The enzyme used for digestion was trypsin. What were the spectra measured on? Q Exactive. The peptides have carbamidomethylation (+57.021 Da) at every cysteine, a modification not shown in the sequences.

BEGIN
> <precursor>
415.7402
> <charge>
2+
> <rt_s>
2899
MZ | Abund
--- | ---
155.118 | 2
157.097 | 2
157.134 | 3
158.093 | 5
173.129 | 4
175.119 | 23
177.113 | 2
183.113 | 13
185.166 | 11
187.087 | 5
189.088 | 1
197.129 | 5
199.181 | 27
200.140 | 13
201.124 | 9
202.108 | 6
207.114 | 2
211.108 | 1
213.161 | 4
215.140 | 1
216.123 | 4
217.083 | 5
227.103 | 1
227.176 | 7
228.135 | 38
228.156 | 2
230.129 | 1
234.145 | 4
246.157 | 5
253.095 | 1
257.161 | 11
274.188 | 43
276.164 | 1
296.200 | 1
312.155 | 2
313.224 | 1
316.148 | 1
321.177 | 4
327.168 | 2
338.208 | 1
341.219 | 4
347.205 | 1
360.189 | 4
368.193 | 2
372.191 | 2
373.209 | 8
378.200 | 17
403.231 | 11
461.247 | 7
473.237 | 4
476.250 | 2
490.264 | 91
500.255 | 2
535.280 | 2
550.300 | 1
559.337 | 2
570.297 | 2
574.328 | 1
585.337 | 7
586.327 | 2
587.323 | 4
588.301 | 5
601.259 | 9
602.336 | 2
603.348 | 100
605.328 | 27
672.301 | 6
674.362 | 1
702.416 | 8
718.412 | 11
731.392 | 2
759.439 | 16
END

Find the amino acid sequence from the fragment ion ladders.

The precursor ion at m/z 415.7402 carries charge 2+, so its neutral mass is 829.466 Da.

y series from the C-terminal end, starting value H2O + H+ (19.018):
y1 175.119: +156.101 = R
y2 274.188: +99.069 = V
y3 403.231: +129.043 = E
y4 490.264: +87.033 = S
y5 603.348: +113.084 = L/I
y6 702.416: +99.068 = V
y7 759.439: +57.023 = G
Subtracting the last y ion from MH+: 71.03 = A

The b series goes from the N-terminus, and its starting value is a proton (1.007):
b? 228.135: +227.128 = a gap consistent with A + R, or L/I + N, or Q + V
b? 341.219: +113.084 = L/I

So the match is AGVLSEVR, and its mass works out to 829.466 Da. The steps do not tell L from I, so the letters chosen there are not shown by the ladders.

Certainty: very strong
Marked peaks: 175.119 -> y1, 274.188 -> y2, 403.231 -> y3, 490.264 -> y4, 603.348 -> y5, 702.416 -> y6, 759.439 -> y7, 228.135 -> b3, 341.219 -> b4, 158.093 -> y1-NH3, 257.161 -> y2-NH3, 473.237 -> y4-NH3, 585.337 -> y5-H2O, 200.140 -> a3, 313.224 -> a4, 157.097 -> int GV, 173.129 -> int LS-CO, 183.113 -> int LS-H2O, 185.166 -> int VL-CO, 189.088 -> int SE-CO, 201.124 -> int LS, 213.161 -> int VL, 217.083 -> int SE
Probably co-isolated: LLNIGSSK/2 at m/z 416.25, with 227.176 -> b2, 234.145 -> y2, 321.177 -> y3, 378.200 -> y4, 605.328 -> y6, 718.412 -> y7